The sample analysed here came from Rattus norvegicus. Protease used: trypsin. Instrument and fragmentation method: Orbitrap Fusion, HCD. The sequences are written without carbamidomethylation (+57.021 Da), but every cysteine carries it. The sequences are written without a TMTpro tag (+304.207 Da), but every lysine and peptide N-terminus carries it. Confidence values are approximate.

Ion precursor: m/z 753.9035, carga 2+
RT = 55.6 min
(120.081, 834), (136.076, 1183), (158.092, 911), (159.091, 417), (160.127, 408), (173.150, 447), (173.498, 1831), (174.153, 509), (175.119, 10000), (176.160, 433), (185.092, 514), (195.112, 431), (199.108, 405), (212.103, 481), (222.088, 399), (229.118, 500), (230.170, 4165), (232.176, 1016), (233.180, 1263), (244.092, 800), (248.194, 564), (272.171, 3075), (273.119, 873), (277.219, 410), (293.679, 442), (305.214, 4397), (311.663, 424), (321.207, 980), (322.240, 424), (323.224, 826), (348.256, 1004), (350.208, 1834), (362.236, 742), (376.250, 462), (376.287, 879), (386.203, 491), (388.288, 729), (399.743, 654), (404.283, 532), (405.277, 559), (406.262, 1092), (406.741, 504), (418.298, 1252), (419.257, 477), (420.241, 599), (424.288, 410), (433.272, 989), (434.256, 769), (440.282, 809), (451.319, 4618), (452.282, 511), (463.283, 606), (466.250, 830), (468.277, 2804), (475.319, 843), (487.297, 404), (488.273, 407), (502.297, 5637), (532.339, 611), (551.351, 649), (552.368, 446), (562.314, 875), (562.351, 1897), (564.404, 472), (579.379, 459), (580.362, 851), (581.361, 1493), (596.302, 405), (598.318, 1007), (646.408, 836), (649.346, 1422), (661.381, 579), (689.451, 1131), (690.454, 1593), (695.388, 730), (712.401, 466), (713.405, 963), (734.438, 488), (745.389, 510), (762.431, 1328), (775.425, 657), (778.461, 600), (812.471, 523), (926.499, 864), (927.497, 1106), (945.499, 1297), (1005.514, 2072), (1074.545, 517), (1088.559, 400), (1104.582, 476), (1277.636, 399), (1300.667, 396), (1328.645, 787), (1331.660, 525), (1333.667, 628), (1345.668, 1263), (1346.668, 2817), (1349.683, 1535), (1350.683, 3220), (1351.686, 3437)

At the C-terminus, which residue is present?
Arginine, i.e. R.

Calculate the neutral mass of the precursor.
Computed: 1505.792 Da. Method: (m/z − 1.00728) × 2.

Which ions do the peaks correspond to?
y_1+ +R = 175.119, y_4+ +VLD = 502.297, y_6+ +QD = 745.389, y_8+ +SL = 945.499, y_9+ +E = 1074.545, b_1+ +Q = 433.272, b_2+ +E = 562.314, b_3+ +S = 649.346, b_4+ +L = 762.431, b_6+ +QD = 1005.514, b_7+ +V = 1104.582, y_1-NH3+ = 158.092, y_2-NH3+ = 273.119, y_3-NH3+ = 386.203, a_1+ = 405.277, a_4+ = 734.438, intact tag = 305.214

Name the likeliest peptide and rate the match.
QESLQDVLDR
Certainty: secure, 98%
Alternative assignments: nothing close

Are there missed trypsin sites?
Missed cleavages: none.

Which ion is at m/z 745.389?
The m/z 745.389 peak is y_6+, meaning the last 6 residues (QDVLDR), charge 1+.